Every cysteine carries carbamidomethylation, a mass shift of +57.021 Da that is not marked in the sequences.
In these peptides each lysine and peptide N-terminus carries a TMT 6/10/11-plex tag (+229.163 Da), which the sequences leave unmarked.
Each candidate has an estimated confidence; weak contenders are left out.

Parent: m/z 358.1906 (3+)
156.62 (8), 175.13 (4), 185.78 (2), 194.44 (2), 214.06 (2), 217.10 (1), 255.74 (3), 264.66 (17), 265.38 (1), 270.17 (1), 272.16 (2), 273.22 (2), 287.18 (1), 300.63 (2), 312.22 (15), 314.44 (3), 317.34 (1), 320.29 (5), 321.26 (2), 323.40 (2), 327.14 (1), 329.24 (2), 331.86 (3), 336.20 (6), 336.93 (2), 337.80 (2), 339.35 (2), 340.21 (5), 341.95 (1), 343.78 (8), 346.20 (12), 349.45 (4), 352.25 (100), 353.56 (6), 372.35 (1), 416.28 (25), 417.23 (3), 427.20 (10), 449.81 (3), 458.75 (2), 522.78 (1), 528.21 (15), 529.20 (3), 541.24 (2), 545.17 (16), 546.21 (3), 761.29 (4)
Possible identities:
1. SVETDHR | 99%
Formula: C41[13C]4H74N13[15N]O16
Intensity explained: 74%
Bonds covered: 5 of 6
Source protein: Xaa-Pro aminopeptidase 1 (Xpnpep1, Q3UE92)
Residues whose order the peaks leave open: S1-V2
Ions assigned:
156.62 8 y2++
175.13 4 y1
185.78 2 unknown
194.44 2 unknown
214.06 2 unknown
217.10 1 unknown
255.74 3 y4-H2O++
264.66 17 y4++
265.38 1 unknown
270.17 1 unknown
272.16 2 unknown
273.22 2 unknown
287.18 1 unknown
300.63 2 unknown
312.22 15 y2
314.44 3 unknown
317.34 1 unknown
320.29 5 y5-H2O++
321.26 2 unknown
323.40 2 unknown
327.14 1 unknown
329.24 2 unknown
331.86 3 unknown
336.20 6 unknown
336.93 2 unknown
337.80 2 unknown
339.35 2 unknown
340.21 5 unknown
341.95 1 unknown
343.78 8 unknown
346.20 12 unknown
349.45 4 unknown
352.25 100 parent-H2O+++
353.56 6 unknown
372.35 1 unknown
416.28 25 b2
417.23 3 b2 isotope
427.20 10 y3
449.81 3 b6++
458.75 2 unknown
522.78 1 unknown
528.21 15 y4
529.20 3 y4 isotope
541.24 2 unknown
545.17 16 b3
546.21 3 b3 isotope
761.29 4 b5

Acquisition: Source organism: Mus musculus. The digestion used trypsin. Dissociation method: CID. Fragments were measured at unit resolution, so match them within 0.5 m/z.